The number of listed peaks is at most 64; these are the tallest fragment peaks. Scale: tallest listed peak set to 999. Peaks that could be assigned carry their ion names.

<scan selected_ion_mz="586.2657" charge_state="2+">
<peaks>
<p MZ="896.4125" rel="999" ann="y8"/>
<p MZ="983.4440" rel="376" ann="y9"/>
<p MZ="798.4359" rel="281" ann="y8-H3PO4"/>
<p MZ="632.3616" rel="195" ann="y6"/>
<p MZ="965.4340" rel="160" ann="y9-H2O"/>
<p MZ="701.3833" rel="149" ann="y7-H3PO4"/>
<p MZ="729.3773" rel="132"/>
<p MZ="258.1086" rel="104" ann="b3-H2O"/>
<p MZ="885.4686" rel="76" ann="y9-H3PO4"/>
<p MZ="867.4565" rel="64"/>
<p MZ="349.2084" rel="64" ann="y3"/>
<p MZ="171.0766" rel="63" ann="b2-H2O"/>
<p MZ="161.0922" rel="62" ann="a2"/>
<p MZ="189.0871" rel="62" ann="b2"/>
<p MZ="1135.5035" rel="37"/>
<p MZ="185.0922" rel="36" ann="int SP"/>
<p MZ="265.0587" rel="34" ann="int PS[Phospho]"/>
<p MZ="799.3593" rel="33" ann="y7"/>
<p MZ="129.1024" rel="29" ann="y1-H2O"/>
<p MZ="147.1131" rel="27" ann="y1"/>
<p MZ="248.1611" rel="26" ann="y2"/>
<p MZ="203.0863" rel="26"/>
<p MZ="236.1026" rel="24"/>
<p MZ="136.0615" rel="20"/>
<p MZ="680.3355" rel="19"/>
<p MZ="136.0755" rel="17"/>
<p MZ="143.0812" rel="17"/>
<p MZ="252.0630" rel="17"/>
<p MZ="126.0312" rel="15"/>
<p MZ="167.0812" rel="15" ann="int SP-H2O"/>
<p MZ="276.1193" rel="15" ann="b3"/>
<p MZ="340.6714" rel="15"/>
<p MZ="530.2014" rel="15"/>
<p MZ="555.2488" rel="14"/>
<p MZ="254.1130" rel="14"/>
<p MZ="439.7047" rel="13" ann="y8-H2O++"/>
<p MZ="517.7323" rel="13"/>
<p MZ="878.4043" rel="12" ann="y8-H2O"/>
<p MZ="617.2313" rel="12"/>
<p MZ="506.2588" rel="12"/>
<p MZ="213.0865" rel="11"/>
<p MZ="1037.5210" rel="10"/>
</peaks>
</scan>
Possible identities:
1) TSSPS[Phospho]PSVTTK, confident, 98%
Precursor mass error: -0.1 ppm; Matched intensity: 85%; Bond coverage: 7 of 10; Protein: Sorting nexin-17 (A0A913WXG4); Protein's organism: Exaiptasia diaphana; Residues whose order the peaks leave open: T1-S2, P6-V8

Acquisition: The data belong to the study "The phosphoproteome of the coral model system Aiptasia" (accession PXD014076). The sample comes from Exaiptasia diaphana. Proteins were proteolysed with trypsin. Charge deconvolution was applied to those fragments whose charge was readable.